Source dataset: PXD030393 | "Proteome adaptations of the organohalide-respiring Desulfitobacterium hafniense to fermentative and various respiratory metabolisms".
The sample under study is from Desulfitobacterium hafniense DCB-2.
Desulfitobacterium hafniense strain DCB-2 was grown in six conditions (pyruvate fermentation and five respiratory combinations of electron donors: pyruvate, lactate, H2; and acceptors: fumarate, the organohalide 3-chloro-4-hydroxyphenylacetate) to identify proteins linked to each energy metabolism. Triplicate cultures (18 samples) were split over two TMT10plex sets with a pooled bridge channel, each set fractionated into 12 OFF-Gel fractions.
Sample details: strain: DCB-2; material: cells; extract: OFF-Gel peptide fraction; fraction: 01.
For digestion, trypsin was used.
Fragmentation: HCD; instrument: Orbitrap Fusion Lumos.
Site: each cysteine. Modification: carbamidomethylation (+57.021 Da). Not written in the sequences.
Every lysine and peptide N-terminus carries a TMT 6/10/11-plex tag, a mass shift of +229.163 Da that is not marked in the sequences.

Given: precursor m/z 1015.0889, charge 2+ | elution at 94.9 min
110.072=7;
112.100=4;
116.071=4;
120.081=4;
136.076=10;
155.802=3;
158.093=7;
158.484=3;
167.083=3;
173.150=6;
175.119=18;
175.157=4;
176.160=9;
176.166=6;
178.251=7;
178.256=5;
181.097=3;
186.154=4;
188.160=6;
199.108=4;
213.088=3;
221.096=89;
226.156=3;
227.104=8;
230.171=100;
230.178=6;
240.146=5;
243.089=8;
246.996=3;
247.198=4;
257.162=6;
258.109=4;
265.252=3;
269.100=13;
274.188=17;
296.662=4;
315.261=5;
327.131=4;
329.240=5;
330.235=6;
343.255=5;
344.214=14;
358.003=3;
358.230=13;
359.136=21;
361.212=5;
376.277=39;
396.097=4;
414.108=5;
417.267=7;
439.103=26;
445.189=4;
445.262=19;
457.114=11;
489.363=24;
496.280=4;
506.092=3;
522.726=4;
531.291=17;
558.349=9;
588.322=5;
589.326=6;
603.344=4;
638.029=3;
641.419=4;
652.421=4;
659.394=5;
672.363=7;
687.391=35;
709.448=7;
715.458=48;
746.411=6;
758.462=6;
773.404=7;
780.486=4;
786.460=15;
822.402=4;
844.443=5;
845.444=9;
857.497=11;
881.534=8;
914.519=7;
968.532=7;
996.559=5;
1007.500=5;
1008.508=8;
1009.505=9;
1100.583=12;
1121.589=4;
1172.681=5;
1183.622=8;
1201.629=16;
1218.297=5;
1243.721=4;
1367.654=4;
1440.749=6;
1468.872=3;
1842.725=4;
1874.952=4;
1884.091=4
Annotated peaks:
| m/z | ion |
|---|---|
| 376.28 | y1 +K |
| 489.36 | y2 +L |
| 715.46 | y4 +PE |
| 1172.68 | y9 |
| 1243.72 | y10 +A |
| 344.21 | b1 +N |
| 445.26 | b2 +T |
| 558.35 | b3 +L |
| 687.39 | b4 +E |
| 786.46 | b5 +V |
| 857.50 | b6 +A |
| 914.52 | b7 +G |
| 1100.58 | b9 +GE |
| 1201.63 | b10 +T |
| 1183.62 | b10-H2O |
| 417.27 | a2 |
| 659.39 | a4 |
| 758.46 | a5 |
| 230.17 | tag ion |
Likeliest peptide: NTLEVAGGETIPELK
Reliability: 0.99
Formula: C84[13C]8H155N19[15N]2O29; Precursor mass error: +6.1 ppm; Cleavages seen: 12 of 14; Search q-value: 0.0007; Protein match: CoA-substrate-specific enzyme activase (Dhaf_4398, B8FVK1); Protein positions: 76-90; Protein's organism: Desulfitobacterium hafniense; Neutral mass: 2028.163 Da; Order not shown by the fragments: G8-E9, P12-E13